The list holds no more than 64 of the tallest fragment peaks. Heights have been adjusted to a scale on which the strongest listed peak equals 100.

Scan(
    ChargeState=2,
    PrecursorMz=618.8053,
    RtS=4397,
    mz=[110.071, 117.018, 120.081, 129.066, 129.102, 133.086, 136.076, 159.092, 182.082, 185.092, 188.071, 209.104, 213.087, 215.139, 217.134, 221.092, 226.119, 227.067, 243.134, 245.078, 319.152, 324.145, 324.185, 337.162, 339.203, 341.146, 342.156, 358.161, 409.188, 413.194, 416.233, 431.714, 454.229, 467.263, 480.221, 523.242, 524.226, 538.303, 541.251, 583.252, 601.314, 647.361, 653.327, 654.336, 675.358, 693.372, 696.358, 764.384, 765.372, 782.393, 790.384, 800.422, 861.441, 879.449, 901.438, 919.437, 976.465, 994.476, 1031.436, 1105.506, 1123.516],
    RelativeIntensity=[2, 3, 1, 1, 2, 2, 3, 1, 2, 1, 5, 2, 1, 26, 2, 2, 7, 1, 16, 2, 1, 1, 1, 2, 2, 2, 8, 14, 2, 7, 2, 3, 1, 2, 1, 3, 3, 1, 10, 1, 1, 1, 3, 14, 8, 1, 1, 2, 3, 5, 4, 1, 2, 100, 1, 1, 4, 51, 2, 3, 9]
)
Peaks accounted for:
  110.071 imm H
  159.092 imm W
  185.092 int. DP-CO
  209.104 int. AH
  213.087 int. DP
  215.139 a2
  226.119 int. PQ
  227.067 int. ED-H2O
  243.134 b2
  245.078 int. ED
  324.145 y2-H2O
  337.162 int. QAH
  339.203 int. PQI
  341.146 int. DPQ
  342.156 y2
  358.161 b3
  413.194 y3
  431.714 y7-NH3^2+
  454.229 int. DPQI
  467.263 int. PQIQ
  523.242 y4-H2O
  524.226 y4-NH3
  541.251 y4
  654.336 y5
  675.358 int. PQIQAH
  696.358 b6
  765.372 y6-NH3
  782.393 y6
  879.449 y7
  976.465 y8-H2O
  994.476 y8
  1105.506 y9-H2O
  1123.516 y9
Candidate: IEDPQIQAHW, confident, 99%
Modifications: none; Molecular formula: C56H81N15O17; Calculated mass: 1235.5935 Da; Precursor error: +2.1 ppm; Matched intensity: 85%; Backbone bonds with an ion: 8 of 9; Protein: Mediator of RNA polymerase II transcription subunit 17 (MED17, Q9NVC6); Protein positions: 455-464

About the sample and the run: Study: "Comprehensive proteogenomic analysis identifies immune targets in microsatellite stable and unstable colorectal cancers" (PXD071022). Sample: Homo sapiens. Recorded for this sample: material: primary tumor tissue (colon); clinical group: colorectal signet ring cell carcinoma; extract: HLA class I peptides (W6/32 immunoprecipitation). Keep in mind that nobody digested this sample with a protease before measuring it. The instrument used was Orbitrap Ascend.